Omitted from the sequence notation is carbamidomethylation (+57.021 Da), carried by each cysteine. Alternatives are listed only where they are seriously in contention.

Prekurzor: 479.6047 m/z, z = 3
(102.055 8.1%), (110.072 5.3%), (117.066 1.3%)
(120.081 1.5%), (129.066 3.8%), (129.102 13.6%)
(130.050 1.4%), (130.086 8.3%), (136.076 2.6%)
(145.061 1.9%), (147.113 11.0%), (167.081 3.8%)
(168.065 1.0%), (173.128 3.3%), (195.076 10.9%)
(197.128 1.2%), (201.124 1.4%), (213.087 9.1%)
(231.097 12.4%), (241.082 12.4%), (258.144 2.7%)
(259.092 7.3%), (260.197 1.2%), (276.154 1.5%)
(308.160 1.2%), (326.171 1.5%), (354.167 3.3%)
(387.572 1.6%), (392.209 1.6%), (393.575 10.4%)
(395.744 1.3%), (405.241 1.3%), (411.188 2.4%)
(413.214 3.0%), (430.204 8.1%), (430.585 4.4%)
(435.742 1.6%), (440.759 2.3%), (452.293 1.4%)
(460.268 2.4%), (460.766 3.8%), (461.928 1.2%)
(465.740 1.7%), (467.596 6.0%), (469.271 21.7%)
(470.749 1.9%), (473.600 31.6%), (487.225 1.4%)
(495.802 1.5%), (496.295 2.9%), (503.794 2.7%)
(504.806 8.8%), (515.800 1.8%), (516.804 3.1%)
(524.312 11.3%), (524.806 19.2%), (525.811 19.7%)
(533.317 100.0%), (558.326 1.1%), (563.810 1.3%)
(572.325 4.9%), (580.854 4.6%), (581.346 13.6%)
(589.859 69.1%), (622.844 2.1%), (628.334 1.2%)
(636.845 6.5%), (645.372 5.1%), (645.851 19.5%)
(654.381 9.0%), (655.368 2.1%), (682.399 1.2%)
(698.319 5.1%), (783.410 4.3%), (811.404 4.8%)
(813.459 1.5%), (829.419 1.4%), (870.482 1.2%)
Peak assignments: 147.113 = y1, 276.154 = y2, 413.214 = y3, 682.399 = y5, 504.806 = y8^2, 533.317 = y9^2, 589.859 = y10^2, 393.575 = y10^3, 654.381 = y11^2, 259.092 = b2, 645.851 = b11^2, 129.102 = y1-18, 130.086 = y1-17, 258.144 = y2-18, 495.802 = y8-18^2, 496.295 = y8-17^2, 524.312 = y9-18^2, 524.806 = y9-17^2, 580.854 = y10-18^2, 581.346 = y10-17^2, 645.372 = y11-18^2, 241.082 = b2-18, 354.167 = b3-18, 411.188 = b4-18, 503.794 = b9-18^2, 572.325 = b10-18^2, 636.845 = b11-18^2, 102.055 = a1, 231.097 = a2, 473.600 = precursor-18^3, 129.066 = int(GA), 110.072 = imm. H
Suggested sequence: EELGAVRLRHEK
Confidence: very high
Modified residues: none | Elemental formula: C61H105N21O19 | Theoretical neutral mass: 1435.7896 Da | Precursor mass error: +1.9 ppm | Cleavages seen: 8 of 11 | Protein: GRIP1-associated protein 1 (GRIPAP1, Q4V328) | Protein positions: 449-460 | Species: Homo sapiens | Neutral mass: 1435.792 Da | Order not shown by the fragments: A5-R7, L8-R9

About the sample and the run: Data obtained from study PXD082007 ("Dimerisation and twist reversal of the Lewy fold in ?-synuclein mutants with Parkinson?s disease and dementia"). Sampled organism(s): Homo sapiens. Recorded for this sample: material: brain; extract: sarkosyl-insoluble fraction; clinical group: Parkinson's disease; method: label-free LC-MS/MS, Q Exactive Plus. Digestion enzyme: trypsin. Precursor fragmentation: HCD.